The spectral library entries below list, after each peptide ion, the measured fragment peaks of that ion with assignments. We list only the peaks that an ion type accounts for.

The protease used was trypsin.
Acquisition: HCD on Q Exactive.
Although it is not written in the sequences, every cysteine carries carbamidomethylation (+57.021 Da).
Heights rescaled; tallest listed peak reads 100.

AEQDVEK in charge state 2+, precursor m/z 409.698
```text
618.310 [9] (y5)
601.283 [25] (y5-NH3)
600.300 [8] (y5-H2O)
490.250 [9] (y4)
472.207 [6] (internal EQDV)
375.228 [8] (y3)
343.162 [9] (internal QDV)
276.155 [27] (y2)
258.145 [32] (y2-H2O)
201.086 [16] (b2)
173.092 [100] (a2)
147.113 [62] (y1)
130.086 [36] (y1-NH3)
129.102 [78] (y1-H2O)
102.055 [56] (imm. E)
101.071 [35] (imm. Q)
```
Est. probability: 99%